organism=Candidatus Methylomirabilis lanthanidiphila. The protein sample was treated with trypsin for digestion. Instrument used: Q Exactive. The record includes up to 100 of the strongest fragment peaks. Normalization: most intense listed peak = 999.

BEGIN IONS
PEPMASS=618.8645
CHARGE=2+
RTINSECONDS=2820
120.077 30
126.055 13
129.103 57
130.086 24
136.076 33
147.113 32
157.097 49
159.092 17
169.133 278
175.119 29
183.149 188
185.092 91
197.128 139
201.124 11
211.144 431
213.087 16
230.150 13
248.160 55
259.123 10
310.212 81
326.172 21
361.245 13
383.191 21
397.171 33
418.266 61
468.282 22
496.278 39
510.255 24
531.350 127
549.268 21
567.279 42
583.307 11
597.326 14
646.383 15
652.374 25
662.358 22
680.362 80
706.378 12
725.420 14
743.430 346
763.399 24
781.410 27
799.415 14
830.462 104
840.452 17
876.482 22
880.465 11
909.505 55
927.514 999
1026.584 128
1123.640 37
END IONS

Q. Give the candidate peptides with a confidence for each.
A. IPVPSPDLGITK
Confidence in the match: very strong, 99%

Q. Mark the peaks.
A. 927.514 (y_9), 211.144 (b_2), 743.430 (y_7), 169.133 (int(PV-CO)), 183.149 (a_2), 197.128 (int(PV)), 1026.584 (y_10), 531.350 (y_5), 830.462 (y_8), 185.092 (int(PS)), 310.212 (b_3), 418.266 (y_4), 129.103 (y_1-H2O), 909.505 (y_9-H2O), 248.160 (y_2), 157.097 (int(PS-CO)), 567.279 (int(PSPDLG)), 496.278 (int(PDLGI)), 1123.640 (y_11), 397.171 (int(PSPD)), 147.113 (y_1), 130.086 (y_1-NH3), 510.255 (int(PSPDL)), 876.482 (b_9), 383.191 (int(PDLG)), 326.172 (int(PDL)), 213.087 (int(PD)), 646.383 (y_6), 725.420 (y_7-H2O), 597.326 (int(PDLGIT)), 230.150 (y_2-H2O), 361.245 (y_3), 706.378 (b_7)

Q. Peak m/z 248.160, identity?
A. That's y_2 at m/z 248.160, in other words the last 2 residues (TK), charge 1+.

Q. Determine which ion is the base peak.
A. What appears at m/z 927.514 is y_9, namely the last 9 residues (PSPDLGITK), charge 1+.

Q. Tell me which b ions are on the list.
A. b2, b3, b7 and b9.

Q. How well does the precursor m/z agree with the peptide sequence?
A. We calculate m/z 618.8635, so the error is +1.5 ppm.